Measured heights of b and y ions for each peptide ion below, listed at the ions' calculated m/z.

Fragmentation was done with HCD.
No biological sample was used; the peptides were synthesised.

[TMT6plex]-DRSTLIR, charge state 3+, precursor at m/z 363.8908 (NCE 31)
175.119[100.00%] [y1],
201.147[4.76%] [y3^2+],
251.153[30.96%] [b2^2+],
288.203[35.72%] [y2],
294.669[7.14%] [b3^2+],
345.197[33.33%] [b1],
373.238[26.20%] [y6^2+],
401.287[30.96%] [y3],
401.735[33.33%] [b5^2+],
458.277[21.42%] [b6^2+],
502.335[16.66%] [y4],
589.367[16.66%] [y5],
802.462[7.14%] [b5]

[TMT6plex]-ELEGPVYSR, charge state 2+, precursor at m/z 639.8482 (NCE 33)
175.119[50.00%] [y1],
359.213[56.25%] [b1],
425.214[6.25%] [y3],
472.297[25.00%] [b2],
601.339[75.00%] [b3],
621.336[12.50%] [y5],
658.361[62.50%] [b4],
678.357[87.50%] [y6],
807.400[31.25%] [y7],
854.482[100.00%] [b6],
920.484[50.00%] [y8],
1017.545[25.00%] [b7],
1104.578[25.00%] [b8]

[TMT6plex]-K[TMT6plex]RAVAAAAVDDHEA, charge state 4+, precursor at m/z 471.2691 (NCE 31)
219.098[1.00%] [y2],
352.574[1.00%] [b6^3+],
356.156[2.00%] [y3],
376.254[1.00%] [b7^3+],
399.933[4.00%] [b8^3+],
432.955[5.00%] [b9^3+],
509.640[100.00%] [b11^3+],
555.326[5.00%] [b12^3+],
563.877[2.00%] [b7^2+],
586.210[1.00%] [y5],
599.395[5.00%] [b8^2+],
648.929[1.00%] [b9^2+],
706.443[2.00%] [b10^2+],
763.956[14.00%] [b11^2+]

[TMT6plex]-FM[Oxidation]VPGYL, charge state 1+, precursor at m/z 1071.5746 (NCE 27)
377.239[13.00%] [b1],
449.239[14.00%] [y4],
524.274[30.00%] [b2],
548.308[3.00%] [y5],
623.342[100.00%] [b3],
695.343[1.00%] [y6],
720.395[2.00%] [b4],
777.417[5.00%] [b5],
940.480[17.00%] [b6]

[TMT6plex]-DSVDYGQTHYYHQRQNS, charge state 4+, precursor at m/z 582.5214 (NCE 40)
106.050[2.00%] [y1],
345.197[21.00%] [b1],
385.189[4.00%] [y6^2+],
432.229[70.02%] [b2],
504.252[9.00%] [y4],
506.899[1.00%] [y12^3+],
531.298[28.00%] [b3],
548.252[3.00%] [y8^2+],
616.791[14.00%] [b9^2+],
632.311[16.00%] [y5],
646.325[100.00%] [b4],
667.305[6.00%] [y10^2+],
698.323[1.00%] [b10^2+],
759.845[8.00%] [y12^2+],
769.370[16.00%] [y6],
809.388[4.00%] [b5],
841.377[3.00%] [y13^2+],
866.409[5.00%] [b6],
898.890[1.00%] [y14^2+],
932.433[18.01%] [y7],
990.464[1.00%] [b14^2+],
994.468[2.00%] [b7],
1095.497[17.00%] [y8],
1232.556[3.00%] [y9],
1333.603[1.00%] [y10]